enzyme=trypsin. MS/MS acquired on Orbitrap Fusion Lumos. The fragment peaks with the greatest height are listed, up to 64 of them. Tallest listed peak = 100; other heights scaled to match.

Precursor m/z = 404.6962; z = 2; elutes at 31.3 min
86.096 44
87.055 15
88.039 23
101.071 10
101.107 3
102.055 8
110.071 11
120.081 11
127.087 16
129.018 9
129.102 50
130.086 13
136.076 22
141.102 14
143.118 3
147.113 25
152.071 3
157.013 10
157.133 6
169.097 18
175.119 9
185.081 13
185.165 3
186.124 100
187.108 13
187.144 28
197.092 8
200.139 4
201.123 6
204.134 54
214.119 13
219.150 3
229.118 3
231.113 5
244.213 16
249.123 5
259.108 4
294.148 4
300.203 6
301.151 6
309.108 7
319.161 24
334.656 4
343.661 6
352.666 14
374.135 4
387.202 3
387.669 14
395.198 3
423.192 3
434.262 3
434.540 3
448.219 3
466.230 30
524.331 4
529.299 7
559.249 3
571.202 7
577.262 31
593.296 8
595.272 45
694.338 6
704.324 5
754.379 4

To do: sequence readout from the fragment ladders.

The precursor at m/z 404.6962, charge 2+, has a neutral mass of 807.378 Da.

The y-ion series, read from the C-terminus, with a start of 19.018 (water plus a proton):
y1 147.113: +128.095 = K
y2 204.134: +57.021 = G
y3 319.161: +115.027 = D
y4 466.230: +147.069 = F
y5 595.272: +129.042 = E
y6 694.338: +99.066 = V
Gap from the last y ion to MH+: 114.05 = N

So the match is NVEFDGK, and its mass works out to 807.376 Da.

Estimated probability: 99%
Peak assignments: 147.113 = y1 +K | 204.134 = y2 +G | 319.161 = y3 +D | 466.230 = y4 +F | 595.272 = y5 +E | 694.338 = y6 +V | 214.119 = b2 +NV | 129.102 = y1-H2O | 130.086 = y1-NH3 | 187.108 = y2-NH3 | 301.151 = y3-H2O | 448.219 = y4-H2O | 577.262 = y5-H2O | 197.092 = b2-NH3 | 87.055 = a1 | 186.124 = a2 | 201.123 = int. VE-CO | 229.118 = int. VE | 88.039 = Imm-D | 101.107 = Imm-K | 102.055 = Imm-E | 120.081 = Imm-F